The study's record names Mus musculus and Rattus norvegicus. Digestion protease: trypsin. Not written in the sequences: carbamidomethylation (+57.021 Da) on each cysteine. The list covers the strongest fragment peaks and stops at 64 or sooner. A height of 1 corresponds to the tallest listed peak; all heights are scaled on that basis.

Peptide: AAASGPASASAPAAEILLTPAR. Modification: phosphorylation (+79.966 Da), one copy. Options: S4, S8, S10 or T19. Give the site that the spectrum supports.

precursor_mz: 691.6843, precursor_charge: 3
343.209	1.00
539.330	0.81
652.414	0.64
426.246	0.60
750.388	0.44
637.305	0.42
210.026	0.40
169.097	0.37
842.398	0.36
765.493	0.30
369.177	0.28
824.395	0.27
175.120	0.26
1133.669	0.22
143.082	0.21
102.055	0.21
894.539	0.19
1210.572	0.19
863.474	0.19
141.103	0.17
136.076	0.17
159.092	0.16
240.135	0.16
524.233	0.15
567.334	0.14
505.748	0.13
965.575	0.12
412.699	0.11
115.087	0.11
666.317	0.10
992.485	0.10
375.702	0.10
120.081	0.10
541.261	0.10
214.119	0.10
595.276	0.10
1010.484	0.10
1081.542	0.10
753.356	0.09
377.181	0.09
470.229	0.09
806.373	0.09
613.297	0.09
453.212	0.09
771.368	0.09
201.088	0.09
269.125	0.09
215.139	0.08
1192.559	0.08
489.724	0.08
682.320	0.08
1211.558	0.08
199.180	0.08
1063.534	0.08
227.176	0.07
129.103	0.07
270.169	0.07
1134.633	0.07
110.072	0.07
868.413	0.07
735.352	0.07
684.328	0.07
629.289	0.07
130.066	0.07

Answer: T19 (AAASGPASASAPAAEILLT(ph)PAR). The evidence from y5 at 637.305, y6 at 750.388 and b11 at 842.398 fits T19 and not S10. The fragment evidence, y5 at 637.305, y6 at 750.388 and b11 at 842.398, agrees with T19 but not with S8. The signal assigned to y5 at 637.305, y6 at 750.388 and b11 at 842.398 is compatible with T19 and not with S4.

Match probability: 0.99
Annotation:
343.209 y3
539.330 y5-H3PO4
652.414 y6-H3PO4
426.246 y4-H3PO4
750.388 y6
637.305 y5
169.097 internal PA
842.398 b11
765.493 y7-H3PO4
369.177 internal PAAE
824.395 b11-H2O
175.120 y1
1133.669 y11-H3PO4
143.082 b2
102.055 imm E
894.539 y8-H3PO4
1210.572 b15
863.474 y7
141.103 internal PA-CO
240.135 internal APA
524.233 y4
567.334 y11-H3PO4^2+
965.575 y9-H3PO4
115.087 a2
666.317 b9-H2O
992.485 b13-H2O
375.702 y6^2+
214.119 b3
595.276 b8-H2O
1010.484 b13
1081.542 b14
753.356 b10-H2O
613.297 b8
771.368 b10
201.088 internal AE
1192.559 b15-H2O
199.180 internal IL-CO
1063.534 y9
227.176 internal IL
270.169 y5-H3PO4^2+
684.328 b9